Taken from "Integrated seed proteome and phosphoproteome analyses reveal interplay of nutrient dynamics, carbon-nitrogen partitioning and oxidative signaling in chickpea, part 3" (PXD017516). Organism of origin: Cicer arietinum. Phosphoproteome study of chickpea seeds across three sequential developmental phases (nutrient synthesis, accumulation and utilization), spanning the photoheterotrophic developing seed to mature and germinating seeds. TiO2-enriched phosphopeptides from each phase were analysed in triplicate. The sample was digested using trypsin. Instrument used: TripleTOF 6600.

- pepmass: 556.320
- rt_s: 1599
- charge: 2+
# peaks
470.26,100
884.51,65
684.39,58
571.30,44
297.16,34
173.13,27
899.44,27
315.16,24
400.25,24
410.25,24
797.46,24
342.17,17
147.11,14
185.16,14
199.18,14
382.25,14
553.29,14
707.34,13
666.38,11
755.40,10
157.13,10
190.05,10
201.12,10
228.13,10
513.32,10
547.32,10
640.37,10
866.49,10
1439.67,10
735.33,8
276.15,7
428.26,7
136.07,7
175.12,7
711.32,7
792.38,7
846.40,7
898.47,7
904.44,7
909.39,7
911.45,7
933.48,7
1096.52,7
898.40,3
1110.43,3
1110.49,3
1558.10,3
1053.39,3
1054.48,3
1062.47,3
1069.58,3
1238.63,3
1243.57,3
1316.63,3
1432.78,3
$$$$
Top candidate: GGLSIITPPEK
Probability correct: 99%
Other candidates: none found
Modified residues: none; Molecular formula: C50H86N12O16; Monoisotopic mass: 1110.6285 Da; Intensity explained: 61%; Bonds covered: 7 of 10
Annotation:
mz,ion
470.26,y4
884.51,y8
684.39,y6
571.30,y5
297.16,b4-H2O
173.13,int. LS-CO
315.16,b4
410.25,b5-H2O
797.46,y7
147.11,y1
553.29,y5-H2O
666.38,y6-H2O
201.12,int. LS
228.13,b3
547.32,prec-H2O++
866.49,y8-H2O
276.15,y2